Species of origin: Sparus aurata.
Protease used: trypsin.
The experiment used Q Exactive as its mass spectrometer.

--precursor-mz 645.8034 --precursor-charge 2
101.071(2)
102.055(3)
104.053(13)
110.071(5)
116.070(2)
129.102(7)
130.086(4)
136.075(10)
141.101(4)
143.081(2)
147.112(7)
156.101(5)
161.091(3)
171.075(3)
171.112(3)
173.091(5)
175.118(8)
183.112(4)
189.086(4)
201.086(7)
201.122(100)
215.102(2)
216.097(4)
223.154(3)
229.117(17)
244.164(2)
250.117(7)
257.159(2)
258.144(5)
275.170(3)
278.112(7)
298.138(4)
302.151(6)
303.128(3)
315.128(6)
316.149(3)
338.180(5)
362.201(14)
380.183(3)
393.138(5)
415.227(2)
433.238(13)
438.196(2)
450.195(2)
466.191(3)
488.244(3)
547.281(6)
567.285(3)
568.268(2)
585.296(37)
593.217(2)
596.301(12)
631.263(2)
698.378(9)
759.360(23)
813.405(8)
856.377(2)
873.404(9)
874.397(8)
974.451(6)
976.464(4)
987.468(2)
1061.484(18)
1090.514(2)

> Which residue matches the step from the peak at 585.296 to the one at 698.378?
Taking the difference yields 113.082, in agreement with leucine or isoleucine (L/I), residue mass 113.084.

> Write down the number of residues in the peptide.
Peptide length = 11 residues.

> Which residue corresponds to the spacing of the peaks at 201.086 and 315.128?
The gap is 114.042, which matches asparagine (N), residue mass 114.043.

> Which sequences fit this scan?
- AENYDIPPTDR, probability 0.98

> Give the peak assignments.
102.055 imm(E)
136.075 imm(Y)
173.091 a2
175.118 y1
201.086 b2
315.128 b3
393.138 internal-NYD
488.244 y4
567.285 y5-18
568.268 y5-17
585.296 y5
593.217 b5
698.378 y6
813.405 y7
976.464 y8
1090.514 y9
Looks chimeric with: DISTNYYASQK (2+), giving y1 147.112, b2 229.117, y2 275.170, b3 316.149, y3 362.201, y4 433.238, y5 596.301, y6 759.360, y7 873.404, y8 974.451, y9 1061.484